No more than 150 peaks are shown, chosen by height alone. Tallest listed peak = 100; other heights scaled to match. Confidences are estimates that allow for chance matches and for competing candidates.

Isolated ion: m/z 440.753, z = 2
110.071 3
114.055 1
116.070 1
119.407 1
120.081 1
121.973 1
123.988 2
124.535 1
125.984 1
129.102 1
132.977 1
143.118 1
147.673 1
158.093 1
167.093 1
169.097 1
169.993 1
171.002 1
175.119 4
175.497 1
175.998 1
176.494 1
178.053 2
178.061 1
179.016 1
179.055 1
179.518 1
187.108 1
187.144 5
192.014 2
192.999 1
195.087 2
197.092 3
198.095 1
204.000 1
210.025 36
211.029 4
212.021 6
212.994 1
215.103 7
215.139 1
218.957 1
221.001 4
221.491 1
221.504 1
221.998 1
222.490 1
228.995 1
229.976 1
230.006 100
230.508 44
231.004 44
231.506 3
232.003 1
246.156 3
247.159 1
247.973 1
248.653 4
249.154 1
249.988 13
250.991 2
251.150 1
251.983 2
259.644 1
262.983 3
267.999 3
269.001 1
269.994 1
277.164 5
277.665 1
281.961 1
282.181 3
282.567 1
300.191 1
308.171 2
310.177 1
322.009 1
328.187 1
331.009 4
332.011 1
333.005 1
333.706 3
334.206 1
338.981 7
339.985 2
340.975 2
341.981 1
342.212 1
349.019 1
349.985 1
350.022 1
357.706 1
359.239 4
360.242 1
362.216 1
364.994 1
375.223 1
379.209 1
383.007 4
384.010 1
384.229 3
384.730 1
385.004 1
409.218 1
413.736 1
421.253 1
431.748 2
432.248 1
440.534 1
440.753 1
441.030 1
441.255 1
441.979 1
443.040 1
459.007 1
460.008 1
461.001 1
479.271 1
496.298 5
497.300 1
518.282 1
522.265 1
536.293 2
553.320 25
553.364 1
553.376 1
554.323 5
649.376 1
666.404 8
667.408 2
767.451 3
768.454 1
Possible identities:
1. (+42.01)-ATLGHIAR: 0.99
Molecular formula: C38H65N13O11 | Explained intensity: 24% | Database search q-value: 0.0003
Marked peaks: 110.071 -> imm(H); 114.055 -> b1; 158.093 -> y1-NH3; 175.119 -> y1; 187.108 -> a2; 197.092 -> b2-H2O; 198.095 -> b2-H2O 13C; 215.103 -> b2; 246.156 -> y2; 247.159 -> y2 13C; 248.653 -> y4^2+; 249.154 -> y4^2+ 13C; 277.164 -> y5^2+; 277.665 -> y5^2+ 13C; 300.191 -> a3; 308.171 -> LGH internal; 310.177 -> b3-H2O; 328.187 -> b3; 333.706 -> y6^2+; 334.206 -> y6^2+ 13C; 342.212 -> y3-NH3; 359.239 -> y3; 360.242 -> y3 13C; 375.223 -> y7-H2O^2+; 379.209 -> GHIA internal; 384.229 -> y7^2+; 384.730 -> y7^2+ 13C; 409.218 -> TLGH internal; 421.253 -> LGHI internal; 431.748 -> p-H2O^2+; 432.248 -> p-H2O^2+ 13C; 440.753 -> p^2+; 441.255 -> p^2+ 13C; 479.271 -> y4-NH3; 496.298 -> y4; 497.300 -> y4 13C; 522.265 -> b5; 536.293 -> y5-NH3; 553.320 -> y5; 554.323 -> y5 13C; 649.376 -> y6-NH3; 666.404 -> y6; 667.408 -> y6 13C; 767.451 -> y7; 768.454 -> y7 13C

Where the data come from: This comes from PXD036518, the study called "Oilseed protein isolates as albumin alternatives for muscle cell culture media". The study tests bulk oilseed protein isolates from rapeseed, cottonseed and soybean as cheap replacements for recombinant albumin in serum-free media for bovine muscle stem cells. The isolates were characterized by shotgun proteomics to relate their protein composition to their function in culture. Experimental condition: organism: Brassica napus; material: rapeseed protein isolate; extract: alkaline extraction, acid precipitation, soluble at pH 7.2, ultrafiltration 3 kDa. Digestion protease: trypsin. How were the spectra acquired? On Orbitrap Exploris 480, using HCD.